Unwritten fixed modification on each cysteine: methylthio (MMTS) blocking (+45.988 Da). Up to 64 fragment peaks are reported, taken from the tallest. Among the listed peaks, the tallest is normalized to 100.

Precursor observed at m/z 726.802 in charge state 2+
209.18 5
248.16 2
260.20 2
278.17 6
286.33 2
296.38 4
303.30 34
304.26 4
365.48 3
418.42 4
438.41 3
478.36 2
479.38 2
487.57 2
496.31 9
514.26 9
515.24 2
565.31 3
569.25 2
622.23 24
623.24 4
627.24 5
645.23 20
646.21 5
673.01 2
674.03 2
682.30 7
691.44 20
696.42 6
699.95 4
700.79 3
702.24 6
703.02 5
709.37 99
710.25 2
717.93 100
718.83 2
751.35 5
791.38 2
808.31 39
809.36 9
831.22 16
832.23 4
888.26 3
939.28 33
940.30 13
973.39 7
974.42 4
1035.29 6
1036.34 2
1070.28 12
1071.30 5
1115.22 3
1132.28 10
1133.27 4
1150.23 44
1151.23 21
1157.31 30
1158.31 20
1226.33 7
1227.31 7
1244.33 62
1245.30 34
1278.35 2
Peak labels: 303.30: y2 +QR, 565.31: y4 +FD, 622.23: y5 +G, 751.35: y6 +E, 808.31: y7 +G, 939.28: y8 +M, 1070.28: y9 +M, 1157.31: y10 +S, 1244.33: y11 +S, 691.44: y12(2+) +H, 209.18: b2 +AH, 514.26: b5 +SSM, 645.23: b6 +M, 702.24: b7 +G, 831.22: b8 +E, 888.26: b9 +G, 1035.29: b10 +F, 1150.23: b11 +D, 1278.35: b12 +Q, 791.38: y7-17, 1226.33: y11-18, 278.17: b3-18, 496.31: b5-18, 627.24: b6-18, 1132.28: b11-18, 717.93: parent-18(2+), 515.24: b5 isotope, 623.24: y5 isotope, 646.21: b6 isotope, 809.36: y7 isotope, 832.23: b8 isotope, 940.30: y8 isotope, 1036.34: b10 isotope, 1071.30: y9 isotope, 1133.27: b11-18 isotope, 1151.23: b11 isotope, 1158.31: y10 isotope, 1245.30: y11 isotope
Rank 1: AHSSMMGEGFDQR, probability 99%
Mods: none
Formula: C58H89N19O21S2
Share of listed intensity explained: 77%
Cleavages seen: 12 of 12
Protein match: Phosphoglycerate kinase (BEMITA_LOCUS3246, A0A7S5HFZ0)
Residues: 170-182

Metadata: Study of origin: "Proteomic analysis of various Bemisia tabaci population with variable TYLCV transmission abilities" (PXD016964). Sample species: Bemisia tabaci. The sample: material: whole adult insects; medium: cotton seedlings. Digestion protease: trypsin. The spectra were recorded on LTQ Orbitrap Velos. The fragment scans are low resolution (about ±0.5 m/z).